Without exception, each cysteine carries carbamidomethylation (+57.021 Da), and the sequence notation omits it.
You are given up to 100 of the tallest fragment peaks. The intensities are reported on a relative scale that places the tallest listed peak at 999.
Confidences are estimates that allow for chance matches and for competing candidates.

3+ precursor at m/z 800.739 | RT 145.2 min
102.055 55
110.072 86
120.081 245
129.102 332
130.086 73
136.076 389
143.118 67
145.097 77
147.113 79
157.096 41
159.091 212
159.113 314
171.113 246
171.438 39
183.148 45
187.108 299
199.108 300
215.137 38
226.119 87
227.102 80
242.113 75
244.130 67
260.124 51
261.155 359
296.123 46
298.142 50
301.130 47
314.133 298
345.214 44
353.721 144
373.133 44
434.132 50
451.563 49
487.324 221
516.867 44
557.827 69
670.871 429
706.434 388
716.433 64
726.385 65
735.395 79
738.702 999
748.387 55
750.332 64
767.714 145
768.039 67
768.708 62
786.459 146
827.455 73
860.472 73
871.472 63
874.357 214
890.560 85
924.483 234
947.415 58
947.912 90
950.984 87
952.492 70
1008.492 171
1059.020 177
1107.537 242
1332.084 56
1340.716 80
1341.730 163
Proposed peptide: VSPTDCSAIEPEAEKALDLINK, 99%
Chemical formula: C102H170N26O38S
Precursor neutral mass: 2399.195 Da
Matched peaks: 738.702 = y20+++, 670.871 = y12++, 261.155 = y2, 129.102 = y1-H2O, 159.113 = a2, 187.108 = b2, 314.133 = int PTD, 1107.537 = y20++, 487.324 = y4, 1059.020 = y19++, 1008.492 = y18++, 786.459 = y7, 767.714 = y21+++, 950.984 = y17++, 1340.716 = y12, 147.113 = y1, 735.395 = y13++, 130.086 = y1-NH3, 827.455 = y15++, 557.827 = y10++, 244.130 = y2-NH3, 726.385 = y13-H2O++, 102.055 = E immonium, 298.142 = int PEA, 434.132 = int DCSA, 296.123 = int PTD-H2O

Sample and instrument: The material is from Macaca mulatta. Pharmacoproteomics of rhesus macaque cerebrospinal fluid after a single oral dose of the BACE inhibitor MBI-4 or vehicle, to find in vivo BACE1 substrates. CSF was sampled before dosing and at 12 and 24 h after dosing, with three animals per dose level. The sample: material: cerebrospinal fluid. The digestion used trypsin. Precursors were fragmented using HCD; instrument: Q Exactive.